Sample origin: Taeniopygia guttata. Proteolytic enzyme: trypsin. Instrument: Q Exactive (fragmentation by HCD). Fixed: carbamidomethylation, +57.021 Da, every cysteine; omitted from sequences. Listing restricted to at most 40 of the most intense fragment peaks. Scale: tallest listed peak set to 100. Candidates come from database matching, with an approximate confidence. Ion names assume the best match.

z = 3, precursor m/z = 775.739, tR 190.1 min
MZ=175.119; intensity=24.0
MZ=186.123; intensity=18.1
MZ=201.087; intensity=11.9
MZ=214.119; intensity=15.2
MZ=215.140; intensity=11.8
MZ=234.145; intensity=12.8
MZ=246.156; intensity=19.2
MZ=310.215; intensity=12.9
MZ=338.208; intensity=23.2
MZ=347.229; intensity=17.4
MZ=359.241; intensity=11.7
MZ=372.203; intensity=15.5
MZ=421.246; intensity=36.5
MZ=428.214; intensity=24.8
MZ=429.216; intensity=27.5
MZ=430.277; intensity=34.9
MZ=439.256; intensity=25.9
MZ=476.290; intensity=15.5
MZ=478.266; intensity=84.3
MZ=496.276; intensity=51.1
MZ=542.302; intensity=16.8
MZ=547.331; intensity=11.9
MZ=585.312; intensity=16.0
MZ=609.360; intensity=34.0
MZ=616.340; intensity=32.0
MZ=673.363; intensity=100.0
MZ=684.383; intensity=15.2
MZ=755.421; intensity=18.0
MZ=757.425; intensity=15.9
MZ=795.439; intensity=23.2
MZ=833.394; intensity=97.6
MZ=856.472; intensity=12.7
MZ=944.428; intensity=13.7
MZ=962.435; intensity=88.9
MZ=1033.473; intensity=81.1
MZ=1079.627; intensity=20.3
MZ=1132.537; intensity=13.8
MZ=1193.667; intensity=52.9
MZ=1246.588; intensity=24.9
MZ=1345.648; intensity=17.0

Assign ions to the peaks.
175.119: y1
246.156: y2
359.241: y3
430.277: y4
616.340: y6
673.363: y7
833.394: y8
962.435: y9
1033.473: y10
1132.537: y11
1246.588: y12
1345.648: y13
338.208: b3
439.256: b4
496.276: b5
609.360: b6
795.439: b7
1079.627: b10
1193.667: b11
944.428: y9-H2O
421.246: b4-H2O
478.266: b5-H2O
310.215: a3
186.123: GK internal
201.087: AE internal
214.119: VN internal
215.140: IT internal
372.203: WGK internal

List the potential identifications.
* (pyro)-QLITGLWGKVNVAECGGEALAR [99%]